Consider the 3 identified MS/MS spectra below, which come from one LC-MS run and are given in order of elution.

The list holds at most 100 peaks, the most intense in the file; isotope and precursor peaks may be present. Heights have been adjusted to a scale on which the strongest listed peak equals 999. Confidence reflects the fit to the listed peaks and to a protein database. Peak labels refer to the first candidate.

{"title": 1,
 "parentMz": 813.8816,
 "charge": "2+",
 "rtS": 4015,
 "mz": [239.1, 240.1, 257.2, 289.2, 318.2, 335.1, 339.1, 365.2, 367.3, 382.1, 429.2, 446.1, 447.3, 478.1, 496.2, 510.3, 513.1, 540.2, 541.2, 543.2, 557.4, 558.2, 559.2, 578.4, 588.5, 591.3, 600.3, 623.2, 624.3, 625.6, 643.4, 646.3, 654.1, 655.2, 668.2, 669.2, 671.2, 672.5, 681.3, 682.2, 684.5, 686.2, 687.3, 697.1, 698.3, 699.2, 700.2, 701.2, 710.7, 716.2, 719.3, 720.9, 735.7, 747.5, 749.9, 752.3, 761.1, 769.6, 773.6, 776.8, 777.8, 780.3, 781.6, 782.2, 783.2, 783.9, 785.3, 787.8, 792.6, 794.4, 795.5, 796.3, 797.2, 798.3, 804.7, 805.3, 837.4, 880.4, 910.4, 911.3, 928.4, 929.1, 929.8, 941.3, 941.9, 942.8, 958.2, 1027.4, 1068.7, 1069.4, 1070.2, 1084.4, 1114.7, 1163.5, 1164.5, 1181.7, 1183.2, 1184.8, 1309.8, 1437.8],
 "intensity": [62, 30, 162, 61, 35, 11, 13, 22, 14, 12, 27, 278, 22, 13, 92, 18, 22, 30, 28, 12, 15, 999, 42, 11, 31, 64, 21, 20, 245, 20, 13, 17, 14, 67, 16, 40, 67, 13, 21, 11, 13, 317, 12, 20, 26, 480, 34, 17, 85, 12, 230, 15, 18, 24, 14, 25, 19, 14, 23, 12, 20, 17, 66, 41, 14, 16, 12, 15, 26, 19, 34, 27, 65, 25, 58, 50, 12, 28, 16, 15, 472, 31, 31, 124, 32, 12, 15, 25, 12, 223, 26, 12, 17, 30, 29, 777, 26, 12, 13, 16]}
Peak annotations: 289.2 -> y2 +NR | 558.2 -> y5 +PGD | 686.2 -> y6 +Q | 928.4 -> y8 +IE | 1027.4 -> y9 +V | 1181.7 -> y11 +PG | 591.3 -> y11++ | 719.3 -> y13++ +QQ | 318.2 -> b2 +(ac)-M(ox)Q | 446.1 -> b3 +Q | 600.3 -> b5 +PG | 699.2 -> b6 +V | 941.3 -> b8 +IE | 1069.4 -> b9 +Q | 540.2 -> y5-H2O | 669.2 -> y6-NH3 | 797.2 -> y7-H2O | 1163.5 -> y11-H2O | 429.2 -> b3-NH3 | 681.3 -> b6-H2O | 795.5 -> b7-NH3 | 671.2 -> a6 | 447.3 -> b3 isotope | 559.2 -> y5 isotope | 687.3 -> y6 isotope | 700.2 -> b6 isotope
Ranked matches: {"(ac)-M(ox)QQPGVIEQPGDNR": "99%"}

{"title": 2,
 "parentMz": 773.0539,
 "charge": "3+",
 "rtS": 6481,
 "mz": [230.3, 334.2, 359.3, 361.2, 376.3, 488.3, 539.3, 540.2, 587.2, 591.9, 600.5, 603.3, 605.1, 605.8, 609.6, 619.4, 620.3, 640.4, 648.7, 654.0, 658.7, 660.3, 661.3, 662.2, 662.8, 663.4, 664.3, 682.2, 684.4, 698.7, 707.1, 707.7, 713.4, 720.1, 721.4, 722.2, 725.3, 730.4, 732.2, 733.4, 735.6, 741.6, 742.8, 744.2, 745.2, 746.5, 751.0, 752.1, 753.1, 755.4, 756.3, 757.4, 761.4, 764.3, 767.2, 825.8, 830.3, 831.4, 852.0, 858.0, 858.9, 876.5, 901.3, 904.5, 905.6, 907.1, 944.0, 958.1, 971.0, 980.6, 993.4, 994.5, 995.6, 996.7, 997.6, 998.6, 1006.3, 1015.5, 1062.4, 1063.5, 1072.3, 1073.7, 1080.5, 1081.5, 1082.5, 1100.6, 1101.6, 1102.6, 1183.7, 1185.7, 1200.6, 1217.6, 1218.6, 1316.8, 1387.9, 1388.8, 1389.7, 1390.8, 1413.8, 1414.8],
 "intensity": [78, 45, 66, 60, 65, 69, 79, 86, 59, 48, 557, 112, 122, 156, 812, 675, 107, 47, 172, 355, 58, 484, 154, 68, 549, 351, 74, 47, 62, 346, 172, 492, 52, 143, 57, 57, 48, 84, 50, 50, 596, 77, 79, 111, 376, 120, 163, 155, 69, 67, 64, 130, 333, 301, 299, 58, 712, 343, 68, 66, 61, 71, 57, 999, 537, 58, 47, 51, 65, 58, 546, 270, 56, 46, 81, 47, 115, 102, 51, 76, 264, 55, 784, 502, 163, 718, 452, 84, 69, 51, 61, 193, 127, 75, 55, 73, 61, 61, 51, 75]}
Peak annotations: 830.3 -> y7 | 993.4 -> y8 +Y | 1080.5 -> y9 +S | 1217.6 -> y10 +H | 609.6 -> y10++ | 658.7 -> y11++ +V | 707.7 -> y12++ +P | 858.0 -> y15++ +GLM | 359.3 -> b1 +(tmt)-E | 603.3 -> b3 +LM | 660.3 -> b4 +G | 904.5 -> b6 +LM | 1100.6 -> b8 +PV | 619.4 -> b9++ +H | 662.8 -> b10++ +S | 744.2 -> b11++ +Y | 958.1 -> b15++ | 1015.5 -> b16++ +N | 1072.3 -> b17++ +N | 1062.4 -> y9-H2O | 735.6 -> b11-H2O++ | 654.0 -> y17+++ or b10-H2O++ | 767.2 -> prec-H2O+++ | 661.3 -> b4 isotope | 831.4 -> y7 isotope | 905.6 -> b6 isotope | 994.5 -> y8 isotope | 1081.5 -> y9 isotope | 1101.6 -> b8 isotope | 1218.6 -> y10 isotope
Ranked matches: {"(tmt)-ELMGLMPVHSYGPC(cam)LNNR": "99%"}

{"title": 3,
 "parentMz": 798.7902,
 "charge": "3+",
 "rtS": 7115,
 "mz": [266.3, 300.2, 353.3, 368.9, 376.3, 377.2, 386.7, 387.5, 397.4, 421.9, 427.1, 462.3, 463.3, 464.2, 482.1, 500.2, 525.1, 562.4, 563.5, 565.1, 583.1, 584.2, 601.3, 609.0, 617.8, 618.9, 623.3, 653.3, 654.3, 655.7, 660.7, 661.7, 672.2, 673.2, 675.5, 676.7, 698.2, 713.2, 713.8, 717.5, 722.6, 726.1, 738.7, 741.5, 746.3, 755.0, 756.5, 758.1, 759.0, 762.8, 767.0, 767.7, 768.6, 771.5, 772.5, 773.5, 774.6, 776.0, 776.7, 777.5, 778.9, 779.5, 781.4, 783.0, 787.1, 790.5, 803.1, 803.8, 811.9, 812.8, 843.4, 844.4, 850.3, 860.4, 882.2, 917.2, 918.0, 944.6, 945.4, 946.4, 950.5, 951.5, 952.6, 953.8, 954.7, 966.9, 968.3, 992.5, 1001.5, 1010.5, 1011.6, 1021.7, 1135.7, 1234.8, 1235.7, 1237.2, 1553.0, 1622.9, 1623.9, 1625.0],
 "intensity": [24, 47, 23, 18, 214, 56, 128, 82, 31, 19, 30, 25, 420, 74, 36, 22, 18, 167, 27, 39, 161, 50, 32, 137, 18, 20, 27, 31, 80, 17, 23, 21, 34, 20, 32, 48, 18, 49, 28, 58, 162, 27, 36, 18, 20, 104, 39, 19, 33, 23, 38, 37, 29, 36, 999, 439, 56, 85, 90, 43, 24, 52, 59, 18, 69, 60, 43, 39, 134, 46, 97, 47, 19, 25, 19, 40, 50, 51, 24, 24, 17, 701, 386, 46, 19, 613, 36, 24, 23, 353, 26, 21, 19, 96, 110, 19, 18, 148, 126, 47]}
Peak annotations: 376.3 -> y1 +K(tmt) | 463.3 -> y2 +S | 562.4 -> y3 +V | 675.5 -> y4 +L | 772.5 -> y5 +P | 386.7 -> y5++ | 843.4 -> y6 +A | 944.6 -> y7 +T | 722.6 -> y12++ | 951.5 -> b7 | 1135.7 -> b9 +PS | 1234.8 -> b10 +V | 776.7 -> b13++ +SET | 811.9 -> b14++ +A | 860.4 -> b15++ +P | 966.9 -> b17++ +LV | 1010.5 -> b18++ +S | 609.0 -> b10-H2O++ | 1622.9 -> y14-NH3 or b14 | 377.2 -> y1 isotope | 464.2 -> y2 isotope | 563.5 -> y3 isotope | 773.5 -> y5 isotope | 844.4 -> y6 isotope | 945.4 -> y7 isotope | 952.6 -> b7 isotope
Ranked matches: {"(tmt)-LGPEEPVPSVSETAPLVSK(tmt)": "99%"}

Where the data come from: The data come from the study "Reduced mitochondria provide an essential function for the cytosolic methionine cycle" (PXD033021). Source organism: Paratrimastix pyriformis. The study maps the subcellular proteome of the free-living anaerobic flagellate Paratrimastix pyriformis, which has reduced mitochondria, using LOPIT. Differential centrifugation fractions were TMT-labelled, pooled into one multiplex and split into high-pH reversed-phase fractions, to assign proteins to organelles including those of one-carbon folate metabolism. Experimental condition: material: cells; tmt channels: differential centrifugation subcellular fractions (LOPIT). The proteins were cleaved with trypsin. MS instrument: Orbitrap Fusion | fragmentation: CID. Fragment m/z values are accurate only to about 0.5.